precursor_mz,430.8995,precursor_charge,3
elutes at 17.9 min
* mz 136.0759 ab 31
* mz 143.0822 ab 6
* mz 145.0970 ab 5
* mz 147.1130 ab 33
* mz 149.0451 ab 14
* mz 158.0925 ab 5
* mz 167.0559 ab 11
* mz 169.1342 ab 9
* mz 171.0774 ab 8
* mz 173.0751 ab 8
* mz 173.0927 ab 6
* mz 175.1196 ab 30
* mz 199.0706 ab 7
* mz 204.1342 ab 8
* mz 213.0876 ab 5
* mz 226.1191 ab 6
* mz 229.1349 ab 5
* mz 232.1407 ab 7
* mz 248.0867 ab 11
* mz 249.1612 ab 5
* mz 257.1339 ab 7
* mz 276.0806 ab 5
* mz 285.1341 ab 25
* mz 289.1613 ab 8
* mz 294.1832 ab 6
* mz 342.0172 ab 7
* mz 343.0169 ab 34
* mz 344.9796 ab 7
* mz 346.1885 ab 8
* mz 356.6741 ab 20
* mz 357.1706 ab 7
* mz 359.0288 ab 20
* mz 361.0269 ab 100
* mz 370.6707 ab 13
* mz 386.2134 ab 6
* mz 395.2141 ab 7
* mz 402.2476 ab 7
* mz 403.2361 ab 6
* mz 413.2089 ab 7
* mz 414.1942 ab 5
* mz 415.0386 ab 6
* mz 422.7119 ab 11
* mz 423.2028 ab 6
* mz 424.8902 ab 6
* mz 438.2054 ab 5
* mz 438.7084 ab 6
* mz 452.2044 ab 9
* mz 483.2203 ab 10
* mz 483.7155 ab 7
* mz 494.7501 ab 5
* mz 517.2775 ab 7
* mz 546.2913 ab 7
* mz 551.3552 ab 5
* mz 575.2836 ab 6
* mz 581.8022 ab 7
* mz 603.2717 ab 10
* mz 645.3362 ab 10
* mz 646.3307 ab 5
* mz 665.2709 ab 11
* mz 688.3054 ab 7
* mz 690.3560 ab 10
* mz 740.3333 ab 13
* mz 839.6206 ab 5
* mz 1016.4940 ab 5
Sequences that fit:
  STREEHYLKK | 0.99
Mass error: +3.0 ppm
Intensity explained: 18%
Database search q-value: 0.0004
Protein: DICER-2 (Dicer-2, D7UT11)
Residues: 447-456
Taxon: Bombyx mori
Measured neutral mass: 1289.677 Da
Peak labels:
147.11: y(1)
136.08: immonium Y
370.67: b(6)²⁺
740.33: b(6)
603.27: b(5)
452.20: b(7)²⁺
171.08: b(2)-H2O
575.28: a(5)
551.36: y(4)

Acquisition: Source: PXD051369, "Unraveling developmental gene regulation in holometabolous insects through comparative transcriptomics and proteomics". Organism of origin: Bombyx mori. Experimental condition: material: whole animal; time: pupa, day 3 post-pupation; stage: pupa. The digest was prepared with trypsin. Fragmentation was carried out by HCD, with Orbitrap Exploris 480 as the instrument.